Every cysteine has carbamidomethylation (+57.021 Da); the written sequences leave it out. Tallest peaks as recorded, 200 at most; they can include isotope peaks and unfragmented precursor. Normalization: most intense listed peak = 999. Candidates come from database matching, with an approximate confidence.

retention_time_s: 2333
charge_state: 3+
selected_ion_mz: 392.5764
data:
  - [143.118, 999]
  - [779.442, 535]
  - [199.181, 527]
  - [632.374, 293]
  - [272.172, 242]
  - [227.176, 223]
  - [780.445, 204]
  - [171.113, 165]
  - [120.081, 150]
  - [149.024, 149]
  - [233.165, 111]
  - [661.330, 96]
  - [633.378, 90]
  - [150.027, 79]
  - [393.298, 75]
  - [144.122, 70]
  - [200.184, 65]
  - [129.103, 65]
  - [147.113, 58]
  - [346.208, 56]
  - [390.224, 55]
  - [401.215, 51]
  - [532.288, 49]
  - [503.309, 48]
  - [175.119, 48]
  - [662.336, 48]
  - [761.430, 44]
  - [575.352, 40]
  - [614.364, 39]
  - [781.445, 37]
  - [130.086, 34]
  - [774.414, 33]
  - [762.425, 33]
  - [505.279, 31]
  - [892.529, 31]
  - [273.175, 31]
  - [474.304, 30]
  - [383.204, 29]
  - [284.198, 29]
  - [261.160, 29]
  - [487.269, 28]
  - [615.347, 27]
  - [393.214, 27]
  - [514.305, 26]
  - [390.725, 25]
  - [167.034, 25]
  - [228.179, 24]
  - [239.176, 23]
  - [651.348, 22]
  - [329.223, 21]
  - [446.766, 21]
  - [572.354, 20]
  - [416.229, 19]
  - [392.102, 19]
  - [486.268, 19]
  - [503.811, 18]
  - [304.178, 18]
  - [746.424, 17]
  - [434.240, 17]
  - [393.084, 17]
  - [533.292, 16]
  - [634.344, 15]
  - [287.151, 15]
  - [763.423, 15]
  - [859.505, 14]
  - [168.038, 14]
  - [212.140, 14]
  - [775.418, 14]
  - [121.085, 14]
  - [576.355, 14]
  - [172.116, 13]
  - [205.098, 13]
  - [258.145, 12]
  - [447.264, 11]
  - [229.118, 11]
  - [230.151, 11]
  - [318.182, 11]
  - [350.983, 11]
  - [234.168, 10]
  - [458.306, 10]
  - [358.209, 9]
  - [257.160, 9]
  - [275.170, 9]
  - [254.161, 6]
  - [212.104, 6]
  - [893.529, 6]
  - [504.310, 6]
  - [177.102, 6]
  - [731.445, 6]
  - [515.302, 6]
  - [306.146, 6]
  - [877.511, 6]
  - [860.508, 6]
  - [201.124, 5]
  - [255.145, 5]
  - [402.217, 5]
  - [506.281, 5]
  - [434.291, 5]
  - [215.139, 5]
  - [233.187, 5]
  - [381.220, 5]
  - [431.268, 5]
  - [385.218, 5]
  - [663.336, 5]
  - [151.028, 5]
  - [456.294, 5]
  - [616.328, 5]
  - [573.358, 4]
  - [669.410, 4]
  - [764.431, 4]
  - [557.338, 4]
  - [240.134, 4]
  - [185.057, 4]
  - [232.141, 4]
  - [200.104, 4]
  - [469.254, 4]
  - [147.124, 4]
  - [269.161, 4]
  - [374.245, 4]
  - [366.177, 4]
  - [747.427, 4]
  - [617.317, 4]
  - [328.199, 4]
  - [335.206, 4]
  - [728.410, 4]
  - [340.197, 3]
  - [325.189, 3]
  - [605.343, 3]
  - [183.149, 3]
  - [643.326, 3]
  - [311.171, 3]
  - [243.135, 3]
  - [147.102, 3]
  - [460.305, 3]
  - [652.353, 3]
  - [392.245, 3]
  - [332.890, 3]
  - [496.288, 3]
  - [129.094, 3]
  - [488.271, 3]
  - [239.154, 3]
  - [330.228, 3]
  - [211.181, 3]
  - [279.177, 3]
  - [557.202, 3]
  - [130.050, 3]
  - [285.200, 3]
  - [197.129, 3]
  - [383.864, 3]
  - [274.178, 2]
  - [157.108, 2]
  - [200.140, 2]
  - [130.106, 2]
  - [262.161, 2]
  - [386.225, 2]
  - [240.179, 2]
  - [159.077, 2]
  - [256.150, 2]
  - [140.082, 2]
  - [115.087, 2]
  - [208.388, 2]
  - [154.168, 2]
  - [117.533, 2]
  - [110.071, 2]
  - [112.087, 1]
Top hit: GILLFGTKAQK [almost certain, 99%]
PTMs: none
Calculated mass: 1174.7074 Da
Backbone bonds with an ion: 9 of 10
Taxon: Homo sapiens
Measured neutral mass: 1174.707 Da
Order not fixed by the main ion series: G1-I2
Fragment ions: 143.118: a2, 779.442: y7, 199.181: internal IL-CO, 632.374: y6, 227.176: internal IL, 780.445: y7 iso1, 171.113: b2, 120.081: F immonium, 233.165: internal LF-CO, 633.378: y6 iso1, 144.122: a2 iso1, 200.184: internal IL-CO iso1, 129.103: y1-H2O, 147.113: y1, 346.208: y3, 390.224: y7(2+), 503.309: y9(2+), 761.430: y7-H2O, 575.352: y5, 614.364: y6-H2O, 781.445: y7 iso2, 130.086: y1-NH3, 892.529: y8, 474.304: y4, 284.198: b3, 261.160: internal LF, 615.347: y6-NH3, 390.725: y7(2+) iso1, 228.179: internal IL iso1, 446.766: y8(2+), 503.811: y9(2+) iso1, 434.240: internal FGTK, 212.140: internal TK-H2O, 121.085: F immonium iso1, 576.355: y5 iso1, 172.116: b2 iso1, 205.098: internal FG, 258.145: y2-NH3, 447.264: y8(2+) iso1, 230.151: internal TK, 318.182: internal LFG, 234.168: internal LF-CO iso1, 358.209: internal GTKA, 257.160: y2-H2O, 275.170: y2, 893.529: y8 iso1, 504.310: y9(2+) iso2, 177.102: internal FG-CO, 306.146: internal FGT, 381.220: y7-H2O(2+), 431.268: internal LLFG, 456.294: y4-H2O, 557.338: y5-H2O, 200.104: internal AQ, 374.245: internal LLF, 328.199: y3-H2O, 279.177: y5-H2O(2+), 285.200: b3 iso1, 200.140: internal KA, 130.106: y1-H2O iso1, 262.161: internal LF iso1, 159.077: internal GT

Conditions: Sample: Homo sapiens. Digestion protease: trypsin. Fragmented using HCD.